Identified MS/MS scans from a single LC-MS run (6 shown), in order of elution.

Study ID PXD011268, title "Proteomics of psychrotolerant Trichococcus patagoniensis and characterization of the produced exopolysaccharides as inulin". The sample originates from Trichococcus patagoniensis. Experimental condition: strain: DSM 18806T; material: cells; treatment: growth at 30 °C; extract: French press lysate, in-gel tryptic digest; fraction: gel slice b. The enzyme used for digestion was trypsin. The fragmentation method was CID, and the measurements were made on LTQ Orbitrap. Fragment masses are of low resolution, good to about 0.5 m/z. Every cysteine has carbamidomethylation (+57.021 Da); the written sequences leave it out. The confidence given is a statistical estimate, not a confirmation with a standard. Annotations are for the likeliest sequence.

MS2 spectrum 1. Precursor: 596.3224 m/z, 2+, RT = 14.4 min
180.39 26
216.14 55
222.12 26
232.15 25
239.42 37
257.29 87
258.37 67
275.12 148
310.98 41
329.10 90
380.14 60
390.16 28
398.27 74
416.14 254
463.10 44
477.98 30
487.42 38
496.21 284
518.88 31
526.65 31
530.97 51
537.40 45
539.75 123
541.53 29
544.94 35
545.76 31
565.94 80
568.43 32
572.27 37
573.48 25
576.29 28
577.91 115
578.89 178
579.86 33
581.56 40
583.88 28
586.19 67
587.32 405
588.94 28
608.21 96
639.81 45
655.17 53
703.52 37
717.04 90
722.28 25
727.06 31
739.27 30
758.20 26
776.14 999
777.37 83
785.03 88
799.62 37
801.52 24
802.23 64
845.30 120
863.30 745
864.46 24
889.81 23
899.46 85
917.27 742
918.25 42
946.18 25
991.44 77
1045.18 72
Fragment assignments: 257.29 b5^2, 275.12 y2, 329.10 b3, 390.16 y3, 398.27 b4-18, 416.14 b4, 496.21 b5-17 or y9^2, 539.75 y10^2, 587.32 prec-18^2, 608.21 y5, 655.17 b7, 758.20 y7-18, 776.14 y7, 845.30 y8-18, 863.30 y8, 864.46 y8 M+1, 899.46 b9-18, 917.27 b9, 918.25 b9 M+1, 991.44 y9
First choice: LSKSPAAFDQK
ID confidence: near certain, 99%

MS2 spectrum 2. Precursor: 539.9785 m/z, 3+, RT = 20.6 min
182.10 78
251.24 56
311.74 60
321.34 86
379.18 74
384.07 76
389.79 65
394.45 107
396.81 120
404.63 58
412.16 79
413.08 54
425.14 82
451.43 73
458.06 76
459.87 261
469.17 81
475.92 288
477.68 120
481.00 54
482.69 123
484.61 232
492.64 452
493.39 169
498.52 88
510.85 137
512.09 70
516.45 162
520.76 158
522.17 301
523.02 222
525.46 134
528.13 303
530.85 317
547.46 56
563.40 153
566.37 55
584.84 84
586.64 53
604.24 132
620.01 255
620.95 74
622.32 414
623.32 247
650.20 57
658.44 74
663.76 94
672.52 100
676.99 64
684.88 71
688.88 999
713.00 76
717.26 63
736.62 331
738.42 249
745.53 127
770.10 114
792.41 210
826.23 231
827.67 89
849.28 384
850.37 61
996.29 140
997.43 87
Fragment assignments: 311.74 y5^2, 379.18 b4, 396.81 b8^2, 412.16 y3, 425.14 b9^2, 459.87 y12^3, 477.68 y8^2, 492.64 y13^3, 498.52 b10^2, 516.45 y14^3, 525.46 y4, 528.13 y9^2, 547.46 b11^2, 563.40 b6, 584.84 y10^2, 604.24 y5-18 or b12^2, 622.32 y5, 672.52 b13^2, 688.88 y12^2, 736.62 b14^2, 738.42 y13^2, 792.41 b8, 826.23 y7, 849.28 b9, 850.37 b9 M+1, 996.29 b10, 997.43 b10 M+1
First choice: AAVHAITQGFPLHKK
ID confidence: near certain, 99%

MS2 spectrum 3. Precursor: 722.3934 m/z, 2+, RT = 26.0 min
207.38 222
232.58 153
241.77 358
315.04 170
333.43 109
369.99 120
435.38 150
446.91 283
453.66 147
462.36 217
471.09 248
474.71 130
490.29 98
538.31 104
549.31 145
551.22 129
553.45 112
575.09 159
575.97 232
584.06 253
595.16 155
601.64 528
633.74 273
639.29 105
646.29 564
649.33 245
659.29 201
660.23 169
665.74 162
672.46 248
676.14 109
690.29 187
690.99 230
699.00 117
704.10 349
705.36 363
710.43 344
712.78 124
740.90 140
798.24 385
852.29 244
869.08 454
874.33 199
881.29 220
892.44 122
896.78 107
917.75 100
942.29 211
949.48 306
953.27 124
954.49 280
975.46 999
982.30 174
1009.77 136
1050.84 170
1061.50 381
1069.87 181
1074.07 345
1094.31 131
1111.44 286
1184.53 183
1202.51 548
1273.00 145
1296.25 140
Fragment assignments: 241.77 b2, 369.99 b3, 575.09 y5, 601.64 y11^2, 646.29 y6, 665.74 y12^2, 798.24 b7, 852.29 b8-17, 874.33 y8, 975.46 y9, 982.30 b9, 1111.44 b10, 1184.53 y11-18 or a11, 1202.51 y11
First choice: LQQVTEVALETGR
ID confidence: near certain, 99%

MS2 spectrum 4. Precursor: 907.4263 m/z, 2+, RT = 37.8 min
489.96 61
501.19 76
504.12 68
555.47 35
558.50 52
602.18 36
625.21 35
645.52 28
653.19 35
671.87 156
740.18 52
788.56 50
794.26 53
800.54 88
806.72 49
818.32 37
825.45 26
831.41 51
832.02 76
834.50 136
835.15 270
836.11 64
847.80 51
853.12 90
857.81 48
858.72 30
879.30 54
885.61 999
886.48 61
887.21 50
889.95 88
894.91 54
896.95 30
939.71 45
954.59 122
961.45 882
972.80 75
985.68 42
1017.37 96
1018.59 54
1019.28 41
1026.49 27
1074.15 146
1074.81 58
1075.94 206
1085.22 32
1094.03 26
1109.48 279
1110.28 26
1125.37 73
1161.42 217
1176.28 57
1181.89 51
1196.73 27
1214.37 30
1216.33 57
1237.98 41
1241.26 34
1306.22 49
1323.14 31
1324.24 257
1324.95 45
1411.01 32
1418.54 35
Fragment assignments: 489.96 b4, 602.18 y4, 625.21 a5, 653.19 b5, 740.18 b6, 800.54 y12^2, 835.15 b7-18, 853.12 b7, 961.45 y7, 1074.15 y8, 1161.42 y9, 1306.22 y10-18, 1324.24 y10
First choice: VNYLYSIPM(+15.99)DYYEK
ID confidence: near certain, 99%

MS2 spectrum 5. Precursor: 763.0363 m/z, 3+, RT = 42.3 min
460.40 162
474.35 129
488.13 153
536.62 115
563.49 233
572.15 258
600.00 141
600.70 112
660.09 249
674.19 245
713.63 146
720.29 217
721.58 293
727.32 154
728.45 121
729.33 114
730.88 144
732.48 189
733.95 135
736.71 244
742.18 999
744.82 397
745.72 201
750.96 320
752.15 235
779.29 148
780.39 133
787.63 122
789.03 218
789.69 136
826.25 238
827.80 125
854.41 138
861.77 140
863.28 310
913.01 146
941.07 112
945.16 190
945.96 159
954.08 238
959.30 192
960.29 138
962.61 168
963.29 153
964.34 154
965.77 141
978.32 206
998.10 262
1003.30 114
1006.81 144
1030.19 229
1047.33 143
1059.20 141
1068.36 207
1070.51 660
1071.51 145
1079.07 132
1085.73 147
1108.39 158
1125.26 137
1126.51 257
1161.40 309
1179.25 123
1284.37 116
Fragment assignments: 742.18 b16^2, 963.29 y9, 1059.20 y21^2, 1126.51 y10, 1161.40 b13
First choice: LGGNFELSGGASAYGTLMDEGIK
ID confidence: very likely, 90%

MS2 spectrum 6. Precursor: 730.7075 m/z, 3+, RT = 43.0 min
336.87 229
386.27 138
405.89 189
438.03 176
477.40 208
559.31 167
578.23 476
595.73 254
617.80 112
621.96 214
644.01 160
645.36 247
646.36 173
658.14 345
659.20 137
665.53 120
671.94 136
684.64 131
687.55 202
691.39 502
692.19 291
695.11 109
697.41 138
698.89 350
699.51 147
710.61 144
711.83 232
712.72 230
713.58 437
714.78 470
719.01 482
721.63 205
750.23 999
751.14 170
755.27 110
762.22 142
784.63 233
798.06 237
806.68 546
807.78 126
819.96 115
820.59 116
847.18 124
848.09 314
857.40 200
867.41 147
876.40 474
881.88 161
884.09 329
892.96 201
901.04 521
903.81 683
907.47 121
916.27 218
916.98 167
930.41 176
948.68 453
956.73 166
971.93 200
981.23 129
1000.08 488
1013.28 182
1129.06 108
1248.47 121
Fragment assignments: 559.31 b5, 578.23 y5, 595.73 y11^2, 645.36 y12^2, 658.14 b12^2, 691.39 y6, 695.11 y13^2, 714.78 b13^2, 750.23 b14^2, 762.22 y7, 798.06 b15-18^2, 806.68 b15^2, 857.40 b16^2, 876.40 y8, 881.88 y16^2, 884.09 b17-18^2, 892.96 b17^2, 930.41 y9-17
First choice: VLQSMDQVVENANALTAQMK
ID confidence: near certain, 99%